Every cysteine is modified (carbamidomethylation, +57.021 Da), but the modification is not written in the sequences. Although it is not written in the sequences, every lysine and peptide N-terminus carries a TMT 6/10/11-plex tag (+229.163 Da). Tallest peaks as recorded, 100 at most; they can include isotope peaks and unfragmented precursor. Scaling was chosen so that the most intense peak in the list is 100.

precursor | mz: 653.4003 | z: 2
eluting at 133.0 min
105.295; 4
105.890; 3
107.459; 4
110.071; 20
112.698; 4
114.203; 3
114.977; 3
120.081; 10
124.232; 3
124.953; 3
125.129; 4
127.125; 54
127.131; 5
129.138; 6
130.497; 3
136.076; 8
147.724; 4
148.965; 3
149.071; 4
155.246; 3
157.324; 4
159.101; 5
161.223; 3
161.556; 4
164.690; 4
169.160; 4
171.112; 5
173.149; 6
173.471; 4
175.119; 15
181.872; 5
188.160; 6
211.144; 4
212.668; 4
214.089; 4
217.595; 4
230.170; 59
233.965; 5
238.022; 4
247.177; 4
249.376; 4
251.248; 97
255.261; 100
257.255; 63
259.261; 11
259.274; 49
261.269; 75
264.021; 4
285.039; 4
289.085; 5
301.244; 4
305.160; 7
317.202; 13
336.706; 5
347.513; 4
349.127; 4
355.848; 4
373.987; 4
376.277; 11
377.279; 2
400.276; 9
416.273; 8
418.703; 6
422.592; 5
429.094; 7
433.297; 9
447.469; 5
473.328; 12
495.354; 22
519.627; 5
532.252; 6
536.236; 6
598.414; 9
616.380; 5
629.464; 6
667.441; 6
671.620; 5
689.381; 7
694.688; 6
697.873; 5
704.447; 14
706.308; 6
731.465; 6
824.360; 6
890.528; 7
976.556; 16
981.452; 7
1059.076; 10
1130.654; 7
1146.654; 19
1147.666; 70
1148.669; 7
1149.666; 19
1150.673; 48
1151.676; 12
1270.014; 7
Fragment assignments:
m/z 376.277: y1 +K
m/z 433.297: y2 +G
m/z 704.447: y5 +SLA
m/z 890.528: y6 +W
m/z 317.202: b1 +S
m/z 416.273: b2 +V
m/z 689.381: b4 +WS
m/z 230.170: tag ion
m/z 127.125: reporter ion
m/z 127.131: reporter ion
m/z 129.138: reporter ion
m/z 377.279: y1 iso1
Sequence: SVWSLAGK (90%)
Modified residues: only the fixed ones
Chemical formula: C55[13C]8H102N12[15N]2O15
Share of listed intensity explained: 16%
Protein: Vitellogenin domain-containing protein (MGAL_10B076141, A0A8B6HLJ4)
Protein's organism: Mytilus galloprovincialis
Neutral mass: 1304.786 Da

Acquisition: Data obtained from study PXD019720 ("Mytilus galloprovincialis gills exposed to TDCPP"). The sample originates from Mytilus galloprovincialis. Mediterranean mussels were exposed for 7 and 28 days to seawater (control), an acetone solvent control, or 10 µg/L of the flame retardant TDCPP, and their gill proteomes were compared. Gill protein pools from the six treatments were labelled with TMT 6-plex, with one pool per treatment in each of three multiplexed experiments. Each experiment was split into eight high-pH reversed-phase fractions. Recorded for this sample: run type: fraction series; material: gills; mixed conditions: control, solvent control (acetone) and TDCPP 10 µg/L at 7 and 28 days; extract: high pH reversed-phase peptide fraction; fraction: fraction 8. Digestion enzyme: trypsin. Acquisition instrument: LTQ Orbitrap Elite.